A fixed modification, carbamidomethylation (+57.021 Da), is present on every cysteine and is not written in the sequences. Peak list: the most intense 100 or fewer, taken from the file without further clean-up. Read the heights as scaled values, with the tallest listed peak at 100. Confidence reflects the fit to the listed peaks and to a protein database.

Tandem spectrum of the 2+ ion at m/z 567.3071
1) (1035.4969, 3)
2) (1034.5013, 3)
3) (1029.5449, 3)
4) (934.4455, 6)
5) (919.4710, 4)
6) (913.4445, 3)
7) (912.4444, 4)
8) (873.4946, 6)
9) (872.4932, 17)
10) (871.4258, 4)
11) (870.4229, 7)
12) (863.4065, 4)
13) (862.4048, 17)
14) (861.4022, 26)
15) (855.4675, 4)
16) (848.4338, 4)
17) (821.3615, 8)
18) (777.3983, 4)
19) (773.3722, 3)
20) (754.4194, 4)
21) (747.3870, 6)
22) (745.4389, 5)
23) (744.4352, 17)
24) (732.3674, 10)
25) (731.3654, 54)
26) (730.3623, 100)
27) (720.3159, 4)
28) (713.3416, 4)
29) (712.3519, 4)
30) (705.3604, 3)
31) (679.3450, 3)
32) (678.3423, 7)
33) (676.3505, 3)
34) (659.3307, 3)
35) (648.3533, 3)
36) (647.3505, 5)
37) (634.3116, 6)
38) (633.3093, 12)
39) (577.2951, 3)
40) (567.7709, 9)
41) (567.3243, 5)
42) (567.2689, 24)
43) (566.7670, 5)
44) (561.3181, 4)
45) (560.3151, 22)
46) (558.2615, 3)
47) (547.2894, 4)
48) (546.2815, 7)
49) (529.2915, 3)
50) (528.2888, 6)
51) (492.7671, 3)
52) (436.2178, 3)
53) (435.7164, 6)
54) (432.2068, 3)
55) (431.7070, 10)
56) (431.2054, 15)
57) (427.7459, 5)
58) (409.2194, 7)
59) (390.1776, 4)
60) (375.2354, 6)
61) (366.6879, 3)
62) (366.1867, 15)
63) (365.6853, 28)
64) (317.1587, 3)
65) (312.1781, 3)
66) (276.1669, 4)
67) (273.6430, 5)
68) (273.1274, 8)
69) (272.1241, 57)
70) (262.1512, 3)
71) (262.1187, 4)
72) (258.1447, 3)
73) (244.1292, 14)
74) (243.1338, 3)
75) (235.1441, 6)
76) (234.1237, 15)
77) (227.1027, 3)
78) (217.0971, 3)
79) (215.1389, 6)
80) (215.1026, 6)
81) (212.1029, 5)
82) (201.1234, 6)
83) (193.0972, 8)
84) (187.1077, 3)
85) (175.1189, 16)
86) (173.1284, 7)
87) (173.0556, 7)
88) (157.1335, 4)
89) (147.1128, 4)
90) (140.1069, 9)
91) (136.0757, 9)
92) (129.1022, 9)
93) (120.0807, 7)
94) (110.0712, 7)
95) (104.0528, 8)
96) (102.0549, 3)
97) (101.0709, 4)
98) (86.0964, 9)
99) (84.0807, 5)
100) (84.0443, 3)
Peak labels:
84.0443  imm Q-17
101.0709  imm Q
120.0807  imm F
175.1189  y1
234.1237  a2
262.1187  b2
276.1669  y2
375.2354  y3
390.1776  b3
427.7459  y7-18^2+
560.3151  y5
561.3181  y5 isotope
744.4352  y6
745.4389  y6 isotope
855.4675  y7-17
872.4932  y7
873.4946  y7 isotope
Rank 1: NFQK(prop)GQVTR
Confidence: good, 90%
PTMs: propionylation on K4; Monoisotopic mass: 1132.5989 Da; Bond coverage: 6 of 8; Source protein: Heme oxygenase 1 (HMOX1, P09601); Precursor neutral mass: 1132.600 Da; Order not shown by the fragments: N1-F2, G5-Q6

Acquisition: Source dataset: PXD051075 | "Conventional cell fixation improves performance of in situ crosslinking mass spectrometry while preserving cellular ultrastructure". Species listed for the study: Escherichia coli and Homo sapiens. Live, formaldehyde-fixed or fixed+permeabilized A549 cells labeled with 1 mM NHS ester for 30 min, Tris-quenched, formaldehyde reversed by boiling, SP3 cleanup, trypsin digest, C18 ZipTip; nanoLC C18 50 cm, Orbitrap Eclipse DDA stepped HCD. Conditions of this sample: strain: A549; material: cells; treatment: no fixation; dose: 1 mM labeling reagent; time: 30 min labeling; medium: Ham's F-12K with 10% FBS. Cleaved with trypsin. Mass spectrometer Orbitrap Eclipse, fragmentation HCD.